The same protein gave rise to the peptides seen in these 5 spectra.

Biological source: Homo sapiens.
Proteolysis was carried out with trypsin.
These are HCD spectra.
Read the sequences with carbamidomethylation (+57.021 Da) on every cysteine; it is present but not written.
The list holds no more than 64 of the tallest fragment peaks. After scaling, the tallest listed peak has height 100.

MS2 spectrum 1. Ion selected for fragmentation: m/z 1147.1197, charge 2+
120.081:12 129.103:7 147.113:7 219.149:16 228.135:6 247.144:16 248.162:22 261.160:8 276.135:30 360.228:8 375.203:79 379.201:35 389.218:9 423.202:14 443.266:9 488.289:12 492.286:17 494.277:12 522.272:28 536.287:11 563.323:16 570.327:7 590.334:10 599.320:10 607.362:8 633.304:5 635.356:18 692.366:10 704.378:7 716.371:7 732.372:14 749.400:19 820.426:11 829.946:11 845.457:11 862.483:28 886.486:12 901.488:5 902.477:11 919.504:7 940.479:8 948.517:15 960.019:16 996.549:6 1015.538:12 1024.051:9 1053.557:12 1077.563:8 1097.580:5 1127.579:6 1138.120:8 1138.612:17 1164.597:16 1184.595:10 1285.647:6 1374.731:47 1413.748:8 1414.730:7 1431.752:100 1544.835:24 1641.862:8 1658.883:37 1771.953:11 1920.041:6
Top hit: VFQFLNLGPLSEKQEALMTK - 0.99
Fragment matches:
120.081 12 immonium F
129.103 7 y1-18
147.113 7 y1
219.149 16 a2
228.135 6 internal LN
247.144 16 b2
248.162 22 y2
261.160 8 internal FL
276.135 30 internal FQ
360.228 8 n/a
375.203 79 b3
379.201 35 y3
389.218 9 internal QFL
423.202 14 internal FQF
443.266 9 n/a
488.289 12 internal FLNL
492.286 17 y4
494.277 12 a4
522.272 28 b4
536.287 11 internal FQFL
563.323 16 y5
570.327 7 n/a
590.334 10 n/a
599.320 10 n/a
607.362 8 a5
633.304 5 n/a
635.356 18 b5
692.366 10 y6
704.378 7 n/a
716.371 7 n/a
732.372 14 b6-17
749.400 19 b6
820.426 11 y7
829.946 11 y15^2
845.457 11 b7-17
862.483 28 b7
886.486 12 y16^2
901.488 5 n/a
902.477 11 b8-17
919.504 7 b8
940.479 8 n/a
948.517 15 y8
960.019 16 y17^2
996.549 6 n/a
1015.538 12 y18-17^2
1024.051 9 y18^2
1053.557 12 n/a
1077.563 8 y9
1097.580 5 y19^2
1127.579 6 n/a
1138.120 8 precursor-18^2
1138.612 17 precursor-17^2
1164.597 16 y10
1184.595 10 n/a
1285.647 6 n/a
1374.731 47 y12
1413.748 8 y13-18
1414.730 7 y13-17
1431.752 100 y13
1544.835 24 y14
1641.862 8 y15-17
1658.883 37 y15
1771.953 11 y16
1920.041 6 n/a

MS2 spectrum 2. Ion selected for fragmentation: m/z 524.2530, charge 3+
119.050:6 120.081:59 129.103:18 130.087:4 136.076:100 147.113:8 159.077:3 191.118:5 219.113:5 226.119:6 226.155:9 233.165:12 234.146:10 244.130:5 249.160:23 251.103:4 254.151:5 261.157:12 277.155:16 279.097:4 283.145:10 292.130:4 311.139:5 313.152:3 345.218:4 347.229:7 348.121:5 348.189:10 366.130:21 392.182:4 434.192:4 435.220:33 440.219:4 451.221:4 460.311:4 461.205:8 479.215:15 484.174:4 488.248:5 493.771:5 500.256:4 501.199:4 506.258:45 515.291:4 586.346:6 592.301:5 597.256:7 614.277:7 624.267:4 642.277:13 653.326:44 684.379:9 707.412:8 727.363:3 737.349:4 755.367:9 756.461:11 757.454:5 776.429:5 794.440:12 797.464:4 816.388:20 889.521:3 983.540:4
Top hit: LYSDYLYFASSNK - 0.99
Fragment matches:
119.050 6 n/a
120.081 59 immonium F
129.103 18 y1-18
130.087 4 y1-17
136.076 100 immonium Y
147.113 8 y1
159.077 3 internal AS
191.118 5 internal FA-28
219.113 5 internal FA
226.119 6 n/a
226.155 9 n/a
233.165 12 n/a
234.146 10 n/a
244.130 5 y2-17
249.160 23 a2
251.103 4 internal YS
254.151 5 n/a
261.157 12 y2
277.155 16 b2
279.097 4 internal DY
283.145 10 internal YF-28
292.130 4 n/a
311.139 5 internal YF
313.152 3 n/a
345.218 4 n/a
347.229 7 n/a
348.121 5 internal YSD-18
348.189 10 y3
366.130 21 internal YSD
392.182 4 internal DYL
434.192 4 n/a
435.220 33 y4
440.219 4 internal YLY
451.221 4 a4
460.311 4 n/a
461.205 8 b4-18
479.215 15 b4
484.174 4 n/a
488.248 5 y5-18
493.771 5 n/a
500.256 4 n/a
501.199 4 n/a
506.258 45 y5
515.291 4 n/a
586.346 6 n/a
592.301 5 n/a
597.256 7 n/a
614.277 7 n/a
624.267 4 b5-18
642.277 13 b5
653.326 44 y6
684.379 9 n/a
707.412 8 n/a
727.363 3 a6
737.349 4 b6-18
755.367 9 b6
756.461 11 n/a
757.454 5 n/a
776.429 5 n/a
794.440 12 n/a
797.464 4 n/a
816.388 20 y7
889.521 3 n/a
983.540 4 n/a

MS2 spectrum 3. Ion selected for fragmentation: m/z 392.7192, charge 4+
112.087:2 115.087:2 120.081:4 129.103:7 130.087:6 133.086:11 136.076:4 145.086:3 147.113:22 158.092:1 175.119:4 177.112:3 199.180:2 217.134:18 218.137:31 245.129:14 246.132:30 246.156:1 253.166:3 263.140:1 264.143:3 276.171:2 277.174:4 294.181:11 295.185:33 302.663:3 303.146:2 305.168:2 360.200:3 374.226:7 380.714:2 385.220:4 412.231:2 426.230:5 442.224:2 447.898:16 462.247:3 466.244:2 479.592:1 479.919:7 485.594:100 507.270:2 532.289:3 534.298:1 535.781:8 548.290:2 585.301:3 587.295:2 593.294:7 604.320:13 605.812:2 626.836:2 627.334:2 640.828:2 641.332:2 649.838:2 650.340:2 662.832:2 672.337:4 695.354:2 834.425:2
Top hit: ILRDFYRPFNAR - 0.99
Fragment matches:
112.087 2 immonium R-17
115.087 2 n/a
120.081 4 immonium F
129.103 7 n/a
130.087 6 n/a
133.086 11 n/a
136.076 4 immonium Y
145.086 3 n/a
147.113 22 n/a
158.092 1 y1-17
175.119 4 y1
177.112 3 n/a
199.180 2 a2
217.134 18 n/a
218.137 31 n/a
245.129 14 n/a
246.132 30 n/a
246.156 1 y2
253.166 3 n/a
263.140 1 n/a
264.143 3 n/a
276.171 2 n/a
277.174 4 n/a
294.181 11 n/a
295.185 33 n/a
302.663 3 y5^2
303.146 2 n/a
305.168 2 n/a
360.200 3 y3
374.226 7 n/a
380.714 2 y6^2
385.220 4 internal LRD
412.231 2 n/a
426.230 5 n/a
442.224 2 n/a
447.898 16 y10^3
462.247 3 y7^2
466.244 2 n/a
479.592 1 n/a
479.919 7 n/a
485.594 100 y11^3
507.270 2 y4
532.289 3 internal LRDF
534.298 1 n/a
535.781 8 y8^2
548.290 2 n/a
585.301 3 n/a
587.295 2 y5-17
593.294 7 y9^2
604.320 13 y5
605.812 2 n/a
626.836 2 n/a
627.334 2 n/a
640.828 2 n/a
641.332 2 n/a
649.838 2 n/a
650.340 2 n/a
662.832 2 y10-17^2
672.337 4 n/a
695.354 2 n/a
834.425 2 n/a

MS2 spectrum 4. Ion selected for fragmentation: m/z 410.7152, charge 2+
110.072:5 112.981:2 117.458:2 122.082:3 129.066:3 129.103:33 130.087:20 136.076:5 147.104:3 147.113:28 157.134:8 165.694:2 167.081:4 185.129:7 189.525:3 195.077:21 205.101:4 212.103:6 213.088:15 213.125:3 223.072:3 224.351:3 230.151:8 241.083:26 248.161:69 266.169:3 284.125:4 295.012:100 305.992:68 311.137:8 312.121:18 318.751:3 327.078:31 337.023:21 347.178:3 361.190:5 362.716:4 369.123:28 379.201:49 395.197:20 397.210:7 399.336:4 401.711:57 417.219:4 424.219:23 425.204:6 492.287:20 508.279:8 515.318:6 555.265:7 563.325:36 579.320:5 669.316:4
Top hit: QEALMTK - 0.99
Fragment matches:
110.072 5 n/a
112.981 2 n/a
117.458 2 n/a
122.082 3 n/a
129.066 3 n/a
129.103 33 y1-18
130.087 20 y1-17
136.076 5 n/a
147.104 3 n/a
147.113 28 y1
157.134 8 internal AL-28
165.694 2 n/a
167.081 4 n/a
185.129 7 internal AL
189.525 3 n/a
195.077 21 n/a
205.101 4 n/a
212.103 6 n/a
213.088 15 n/a
213.125 3 n/a
223.072 3 n/a
224.351 3 n/a
230.151 8 y2-18
241.083 26 b2-17
248.161 69 y2
266.169 3 n/a
284.125 4 n/a
295.012 100 n/a
305.992 68 n/a
311.137 8 b3-18
312.121 18 b3-17
318.751 3 n/a
327.078 31 n/a
337.023 21 n/a
347.178 3 n/a
361.190 5 y3-18
362.716 4 n/a
369.123 28 n/a
379.201 49 y3
395.197 20 n/a
397.210 7 n/a
399.336 4 n/a
401.711 57 precursor-18^2
417.219 4 internal ALMT
424.219 23 b4-18
425.204 6 b4-17
492.287 20 y4
508.279 8 n/a
515.318 6 n/a
555.265 7 b5-18
563.325 36 y5
579.320 5 n/a
669.316 4 n/a

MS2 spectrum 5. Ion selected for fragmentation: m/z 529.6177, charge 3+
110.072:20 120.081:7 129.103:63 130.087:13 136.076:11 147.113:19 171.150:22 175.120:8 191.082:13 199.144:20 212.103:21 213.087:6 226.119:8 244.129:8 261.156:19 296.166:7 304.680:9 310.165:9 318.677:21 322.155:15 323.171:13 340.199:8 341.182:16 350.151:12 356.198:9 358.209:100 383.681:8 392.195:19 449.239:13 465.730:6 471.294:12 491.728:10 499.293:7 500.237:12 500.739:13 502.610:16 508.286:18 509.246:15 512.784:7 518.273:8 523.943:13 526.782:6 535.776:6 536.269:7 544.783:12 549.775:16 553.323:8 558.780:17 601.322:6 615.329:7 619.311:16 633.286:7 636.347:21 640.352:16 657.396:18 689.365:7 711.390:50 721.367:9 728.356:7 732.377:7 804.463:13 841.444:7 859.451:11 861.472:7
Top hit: KQELHM[Oxidation]FSVIPNK - 0.99
Fragment matches:
110.072 20 immonium H
120.081 7 immonium F
129.103 63 y1-18
130.087 13 y1-17
136.076 11 n/a
147.113 19 y1
171.150 22 n/a
175.120 8 n/a
191.082 13 n/a
199.144 20 n/a
212.103 21 internal PN
213.087 6 n/a
226.119 8 n/a
244.129 8 y2-17
261.156 19 y2
296.166 7 n/a
304.680 9 n/a
310.165 9 b5-17^2
318.677 21 b5^2
322.155 15 n/a
323.171 13 n/a
340.199 8 y3-18
341.182 16 y3-17
350.151 12 n/a
356.198 9 n/a
358.209 100 y3
383.681 8 b6-17^2
392.195 19 b6^2
449.239 13 n/a
465.730 6 b7^2
471.294 12 y4
491.728 10 n/a
499.293 7 b4
500.237 12 b8-18^2
500.739 13 b8-18^2 isotope
502.610 16 n/a
508.286 18 precursor-64^3
509.246 15 b8^2
512.784 7 y9-64^2
518.273 8 n/a
523.943 13 precursor-17^3
526.782 6 n/a
535.776 6 y9-18^2
536.269 7 y9-17^2
544.783 12 y9^2
549.775 16 b9-18^2
553.323 8 n/a
558.780 17 b9^2
601.322 6 y10^2
615.329 7 n/a
619.311 16 n/a
633.286 7 n/a
636.347 21 b5
640.352 16 n/a
657.396 18 y6
689.365 7 n/a
711.390 50 n/a
721.367 9 y12-17^2
728.356 7 n/a
732.377 7 n/a
804.463 13 y7
841.444 7 n/a
859.451 11 n/a
861.472 7 n/a

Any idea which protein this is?
Carbohydrate sulfotransferase 15 (CHST15, Q7LFX5).

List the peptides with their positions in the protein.
KQELHMFSVIPNK (178-190), LYSDYLYFASSNK (398-410), VFQFLNLGPLSEKQEALMTK (492-511), QEALMTK (505-511), ILRDFYRPFNAR (535-546).

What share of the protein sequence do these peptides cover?
58 of 561 residues; coverage 10%.